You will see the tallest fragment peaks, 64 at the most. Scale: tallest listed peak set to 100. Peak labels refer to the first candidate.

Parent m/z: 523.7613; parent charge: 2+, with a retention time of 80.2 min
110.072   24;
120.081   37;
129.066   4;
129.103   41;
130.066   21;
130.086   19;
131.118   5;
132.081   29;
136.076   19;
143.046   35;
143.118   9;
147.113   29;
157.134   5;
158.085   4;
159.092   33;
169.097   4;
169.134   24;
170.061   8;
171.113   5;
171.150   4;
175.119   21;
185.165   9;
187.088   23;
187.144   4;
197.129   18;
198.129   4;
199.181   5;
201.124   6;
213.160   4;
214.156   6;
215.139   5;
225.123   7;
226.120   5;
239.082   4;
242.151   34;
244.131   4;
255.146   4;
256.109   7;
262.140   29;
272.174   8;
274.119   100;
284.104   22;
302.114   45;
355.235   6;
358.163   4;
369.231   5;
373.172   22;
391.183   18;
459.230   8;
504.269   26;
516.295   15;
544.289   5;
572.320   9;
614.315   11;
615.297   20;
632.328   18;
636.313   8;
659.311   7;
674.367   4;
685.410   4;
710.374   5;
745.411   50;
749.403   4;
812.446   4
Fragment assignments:
  147.113 y1
  262.140 y2
  391.183 y3
  504.269 y4
  632.328 y5
  745.411 y6
  302.114 b2
  129.103 y1-H2O
  130.086 y1-NH3
  244.131 y2-H2O
  373.172 y3-H2O
  614.315 y5-H2O
  615.297 y5-NH3
  284.104 b2-H2O
  274.119 a2
  214.156 internal LQ-CO
  242.151 internal LQ
  355.235 internal LQI
  358.163 internal IED
  159.092 imm(W)
Rank 1: DWLQIEDK
How sure: high
Modified residues: none
Monoisotopic mass: 1045.5080 Da
Explained intensity: 55%
Bonds covered: 6 of 7
Source protein: coproporphyrinogen oxidase (692932, A0A8R2R9N0)
Protein positions: 401-408
Protein's organism: Bombyx mori
Measured neutral mass: 1045.508 Da

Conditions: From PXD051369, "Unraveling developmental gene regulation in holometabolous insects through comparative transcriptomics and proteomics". Biological source: Bombyx mori. The sample: material: whole animal; time: pupa, day 3 post-pupation; stage: pupa. The proteins were cleaved with trypsin. For these measurements the instrument was Orbitrap Exploris 480 and fragmentation was done by HCD.